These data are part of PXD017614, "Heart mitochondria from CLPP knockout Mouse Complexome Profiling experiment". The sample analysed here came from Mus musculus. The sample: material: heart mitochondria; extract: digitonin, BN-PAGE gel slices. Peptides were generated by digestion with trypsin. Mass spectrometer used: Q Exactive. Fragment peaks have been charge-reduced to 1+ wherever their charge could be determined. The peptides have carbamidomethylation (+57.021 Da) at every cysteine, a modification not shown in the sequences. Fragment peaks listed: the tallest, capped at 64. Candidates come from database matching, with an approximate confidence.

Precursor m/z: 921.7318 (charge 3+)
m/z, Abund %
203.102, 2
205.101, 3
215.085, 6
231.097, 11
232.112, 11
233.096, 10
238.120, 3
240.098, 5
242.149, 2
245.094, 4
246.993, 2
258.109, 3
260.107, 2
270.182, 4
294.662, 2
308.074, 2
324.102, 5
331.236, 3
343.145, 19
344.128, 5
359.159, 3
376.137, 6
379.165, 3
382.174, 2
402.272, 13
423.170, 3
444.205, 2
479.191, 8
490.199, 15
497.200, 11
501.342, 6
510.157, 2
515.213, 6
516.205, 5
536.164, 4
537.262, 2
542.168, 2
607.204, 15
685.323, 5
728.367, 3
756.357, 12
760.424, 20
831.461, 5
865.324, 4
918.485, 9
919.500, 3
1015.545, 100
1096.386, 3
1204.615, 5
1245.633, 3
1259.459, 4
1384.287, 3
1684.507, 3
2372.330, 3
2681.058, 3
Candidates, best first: {"MTEQPMM[Oxidation]CAYCVTEPSAGSDVAAIK": 0.55, "MTEQPM[Oxidation]MCAYCVTEPSAGSDVAAIK": 0.40}
Protein's organism: Mus musculus
Measured neutral mass: 2762.174 Da
Peak annotations (best match): {"203.102": "int TE-CO", "205.101": "a2", "215.085": "b2-H2O", "231.097": "int TE", "232.112": "int CV-CO", "233.096": "b2", "240.098": "int EQ-H2O", "242.149": "int VAA", "258.109": "int EQ", "260.107": "int CV", "308.074": "int M[Oxidation]C", "324.102": "int YC", "331.236": "y3", "344.128": "b3-H2O", "359.159": "int TEQ", "376.137": "int PMM[Oxidation]", "402.272": "y4", "423.170": "int YCV", "490.199": "b4", "501.342": "y5", "515.213": "int PSAGSD", "536.164": "int PMM[Oxidation]C", "607.204": "int PMM[Oxidation]CA", "760.424": "y8", "831.461": "y9", "865.324": "b7", "918.485": "y10", "1015.545": "y11", "1096.386": "b9", "1245.633": "y13", "1259.459": "b10"}